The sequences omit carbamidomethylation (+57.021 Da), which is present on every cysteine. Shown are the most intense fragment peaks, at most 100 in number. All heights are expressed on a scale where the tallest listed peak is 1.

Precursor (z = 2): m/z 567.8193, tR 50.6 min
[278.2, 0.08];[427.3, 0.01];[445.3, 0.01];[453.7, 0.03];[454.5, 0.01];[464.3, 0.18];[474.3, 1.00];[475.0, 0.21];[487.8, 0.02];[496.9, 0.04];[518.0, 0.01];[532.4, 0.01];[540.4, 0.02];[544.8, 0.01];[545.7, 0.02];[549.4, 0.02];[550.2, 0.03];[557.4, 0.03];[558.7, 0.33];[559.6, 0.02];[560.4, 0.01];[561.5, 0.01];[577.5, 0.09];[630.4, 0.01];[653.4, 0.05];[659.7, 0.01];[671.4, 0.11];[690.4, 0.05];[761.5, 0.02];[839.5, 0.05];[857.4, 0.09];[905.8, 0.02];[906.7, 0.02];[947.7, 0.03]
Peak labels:
558.7	prec-H2O²⁺
464.3	y3
671.4	b8
577.5	y4
857.4	b9
278.2	y2
653.4	b8-H2O
690.4	y5
839.5	b9-H2O
496.9	y9²⁺
Proposed sequence: AASGSALLWPR(+6.02)
Reliability: 0.99
Monoisotopic mass: 1133.6289 Da
Precursor mass error: -4.2 ppm
Bond coverage: 5 of 10
Residues the ladder does not order: S3-A6, P10-R11

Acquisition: The origin of the sample is Mus musculus. Recorded for this sample: strain: TtT/GF; material: cultured cells; silac mix: vehicle (light) and TGFβ (heavy); fraction: fraction 24. Proteins were cut into peptides with trypsin. The peptides were measured on LTQ Orbitrap. Fragments were measured at unit resolution, so match them within 0.5 m/z.